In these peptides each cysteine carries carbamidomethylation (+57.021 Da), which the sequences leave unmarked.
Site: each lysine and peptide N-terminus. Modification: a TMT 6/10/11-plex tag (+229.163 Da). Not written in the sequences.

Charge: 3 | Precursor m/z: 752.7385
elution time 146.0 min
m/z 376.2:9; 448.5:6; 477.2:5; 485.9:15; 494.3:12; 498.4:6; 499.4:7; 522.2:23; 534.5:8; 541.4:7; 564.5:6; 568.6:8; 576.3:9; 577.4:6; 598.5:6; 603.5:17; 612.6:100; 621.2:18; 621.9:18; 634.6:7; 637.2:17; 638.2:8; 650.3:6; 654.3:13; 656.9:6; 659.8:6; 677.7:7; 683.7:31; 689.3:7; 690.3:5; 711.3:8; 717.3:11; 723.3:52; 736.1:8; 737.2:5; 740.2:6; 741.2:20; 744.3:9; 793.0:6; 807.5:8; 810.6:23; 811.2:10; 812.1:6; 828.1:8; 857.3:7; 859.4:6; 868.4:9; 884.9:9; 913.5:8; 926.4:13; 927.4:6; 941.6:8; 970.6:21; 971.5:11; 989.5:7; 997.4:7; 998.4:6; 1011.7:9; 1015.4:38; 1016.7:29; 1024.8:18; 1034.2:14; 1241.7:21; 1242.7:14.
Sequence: TPIITTGGPSSPPALDPSFTA (strong, 90%)
Formula: C99[13C]4H163N22[15N]O33; Monoisotopic mass: 2255.1888 Da; Mass error: +2.1 ppm; Intensity explained: 43%; Bond coverage: 7 of 20; Protein's organism: Paratrimastix pyriformis; Precursor neutral mass: 2255.194 Da; Cleavage: one end was not made by the enzyme; Residues the ladder does not order: T1-I3, T5-G7, P9-S11, P12-L15, P17-A21
Fragment matches:
- y5, 522.2
- y6 +D, 637.2
- y10, 1015.4
- b3 +TPI, 541.4
- b4 +I, 654.3
- b7 +TTG, 913.5
- b8 +G, 970.6
- b8++, 485.9
- b11 +PSS, 1241.7
- b11++, 621.2
- b15++, 810.6
- b16++ +D, 868.4
- b11-H2O++, 612.6
- b19-H2O++, 1024.8
- y6 isotope, 638.2
- b8 isotope, 971.5
- b11 isotope, 1242.7

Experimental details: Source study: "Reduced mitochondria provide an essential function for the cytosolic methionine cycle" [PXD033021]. The sample material stems from Paratrimastix pyriformis. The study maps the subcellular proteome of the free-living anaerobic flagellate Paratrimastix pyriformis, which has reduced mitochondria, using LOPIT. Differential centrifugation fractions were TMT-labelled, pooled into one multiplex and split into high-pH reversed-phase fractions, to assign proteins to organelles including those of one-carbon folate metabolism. Experimental condition: material: cells; tmt channels: differential centrifugation subcellular fractions (LOPIT). Proteins were cut into peptides with trypsin. The instrument in this experiment was Orbitrap Fusion; ions were fragmented by CID. Fragment m/z values are accurate only to about 0.5.